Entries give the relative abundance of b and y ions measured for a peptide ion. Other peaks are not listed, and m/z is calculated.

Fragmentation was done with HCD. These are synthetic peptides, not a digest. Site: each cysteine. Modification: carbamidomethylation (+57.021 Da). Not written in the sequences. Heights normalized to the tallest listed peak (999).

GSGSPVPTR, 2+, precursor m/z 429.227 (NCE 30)
145.061 190 b2
175.119 70 y1
202.082 20 b3
276.167 10 y2
285.174 200 y5++
289.114 90 b4
328.690 20 y6++
373.219 509 y3
472.288 90 y4
569.341 999 y5
656.373 50 y6
713.394 150 y7

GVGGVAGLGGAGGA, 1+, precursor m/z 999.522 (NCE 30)
204.098 210 y3
271.140 230 b4
275.135 150 y4
332.156 270 y5
370.208 190 b5
389.178 669 y6
441.246 340 b6
498.267 230 b7
502.262 579 y7
559.283 999 y8
611.351 500 b8
630.321 839 y9
796.431 320 b11
843.432 240 y12

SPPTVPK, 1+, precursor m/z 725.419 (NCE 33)
147.113 78 y1
185.092 609 b2
244.166 765 y2
282.145 156 b3
343.234 125 y3
383.193 609 b4
482.261 999 b5
541.334 203 y5
579.314 31 b6
638.387 234 y6

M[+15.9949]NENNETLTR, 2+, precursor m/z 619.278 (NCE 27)
175.119 250 y1
262.086 659 b2
276.167 480 y2
389.251 340 y3
391.128 390 b3
424.217 10 y7++
488.738 10 y8++
490.298 539 y4
505.171 90 b4
545.760 30 y9++
733.384 430 y6
748.257 70 b6
847.427 999 y7
849.304 30 b7
962.388 20 b8
976.469 699 y8
1063.436 10 b9
1090.512 220 y9

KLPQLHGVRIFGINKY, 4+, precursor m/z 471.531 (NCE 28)
182.081 113 y1
242.186 32 b2
359.224 32 b6++
435.247 32 y11+++
525.316 32 b14+++
547.979 999 y14+++
583.838 113 y10++
585.674 210 y15+++
652.367 64 y11++
708.909 48 y12++
730.448 32 b13++
772.938 16 y13++
787.470 32 b14++

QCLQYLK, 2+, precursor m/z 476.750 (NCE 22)
147.113 629 y1
260.197 350 y2
289.096 170 b2
332.705 80 y5++
402.181 180 b3
412.720 90 y6++
423.260 999 y3
530.239 20 b4
551.319 869 y4
664.403 829 y5
693.302 60 b5
806.387 70 b6
824.433 140 y6

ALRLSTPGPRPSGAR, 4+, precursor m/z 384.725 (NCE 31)
175.119 100 y1
185.128 30 b2
298.835 130 y9+++
322.185 10 y6++
341.230 130 b3
370.712 240 y7++
390.210 30 y4
399.222 599 y8++
447.749 999 y9++
451.257 30 y13+++
454.314 50 b4
487.262 180 y5
488.951 40 y14+++
498.273 20 y10++
541.346 120 b5
642.393 80 b6

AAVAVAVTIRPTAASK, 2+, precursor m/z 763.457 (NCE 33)
143.081 100 b2
147.113 170 y1
234.145 110 y2
242.150 749 b3
305.182 30 y3
313.187 829 b4
412.255 230 b5
483.293 120 b6
522.314 20 y10++
557.833 100 y11++
574.320 110 y6
582.361 20 b7
607.367 120 y12++
642.885 160 y13++
692.420 90 y14++
730.421 90 y7
843.505 150 y8
944.552 480 y9
952.594 60 b10
1043.621 480 y10
1114.658 999 y11
1213.726 400 y12
1284.763 280 y13
1292.769 30 b14
1379.801 40 b15

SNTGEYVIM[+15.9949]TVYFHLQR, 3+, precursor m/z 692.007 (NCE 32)
175.119 230 y1
202.082 599 b2
277.164 50 y4++
303.130 150 b3
303.178 180 y2
416.262 200 y3
432.230 90 y6++
553.320 350 y4
605.805 280 y9++
662.348 360 y10++
700.389 519 y5
711.882 220 y11++
793.413 270 y12++
857.935 40 y13++
863.452 999 y6
886.445 120 y14++
936.969 40 y15++
962.521 330 y7
1063.568 649 y8
1210.604 300 y9
1323.688 220 y10

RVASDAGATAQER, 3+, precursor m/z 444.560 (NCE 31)
175.119 170 y1
216.614 10 y3++
252.132 30 y4++
256.177 30 b2
265.140 20 b5++
300.659 70 b6++
302.656 90 y5++
304.162 110 y2
327.214 70 b3
329.169 140 b7++
364.688 30 b8++
414.246 40 b4
432.220 440 y3
503.257 579 y4
529.273 999 b5
600.310 200 b6
604.305 679 y5
657.331 839 b7
675.342 120 y6
728.369 260 b8
732.363 160 y7
803.401 20 y8
829.416 20 b9